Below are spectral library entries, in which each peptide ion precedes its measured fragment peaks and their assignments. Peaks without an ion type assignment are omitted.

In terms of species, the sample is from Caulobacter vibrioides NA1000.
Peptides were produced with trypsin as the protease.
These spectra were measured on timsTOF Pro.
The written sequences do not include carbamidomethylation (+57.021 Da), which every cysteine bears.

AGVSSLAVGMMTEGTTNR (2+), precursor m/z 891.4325
- 359.190 (10) int(SSLA)
- 384.190 (5) b5-18
- 390.209 (6) y3
- 487.290 (24) a6
- 497.272 (41) b6-18
- 515.281 (29) b6
- 548.280 (70) y5
- 568.303 (39) b7-18
- 586.320 (56) b7
- 657.394 (27) a8
- 667.375 (35) b8-18
- 677.320 (14) y6
- 685.390 (34) b8
- 690.832 (9) y13(2+)
- 742.410 (20) b9
- 778.363 (27) y7
- 873.447 (18) b10
- 909.405 (35) y8
- 1040.447 (26) y9
- 1097.469 (100) y10
- 1196.541 (26) y11
- 1267.582 (18) y12
- 1268.586 (18) y12 M+1
- 1781.849 (64) p
Match confidence: 0.99

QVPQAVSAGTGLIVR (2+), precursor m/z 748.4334
- 325.187 (6) b3
- 396.225 (19) int(VPQA)
- 606.322 (5) b6-17
- 625.865 (7) y13-18(2+)
- 634.869 (100) y13(2+)
- 698.427 (11) y7-17
- 715.451 (7) y7
- 786.491 (19) y8
- 873.516 (27) y9
- 972.583 (23) y10
Match confidence: 0.99

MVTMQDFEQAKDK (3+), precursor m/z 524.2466
- 203.119 (22) a2
- 244.091 (9) int(QD)
- 260.106 (10) int(MQ)
- 262.140 (21) y2
- 314.151 (9) b3-18
- 329.145 (9) int(EQA)
- 390.232 (24) y3
- 445.195 (9) b4-18
- 457.244 (10) int(EQAK)
- 461.271 (33) y4
- 476.182 (29) int(TMQD)
- 490.739 (17) y8(2+)
- 520.200 (11) int(QDFE)
- 571.322 (21) y5-18
- 572.304 (10) y5-17
- 589.333 (43) y5
- 611.782 (8) y10-17(2+)
- 620.289 (60) y10(2+)
- 661.811 (21) y11-18(2+)
- 662.304 (13) y11-17(2+)
- 670.811 (100) y11(2+)
- 688.284 (18) b6-18
- 700.363 (27) y6-18
- 718.371 (46) y6
- 865.439 (90) y7
- 962.444 (11) y8-18
- 980.469 (72) y8
- 1091.505 (99) y9-17
- 1108.522 (84) y9
- 1439.702 (48) y12
Match confidence: 0.99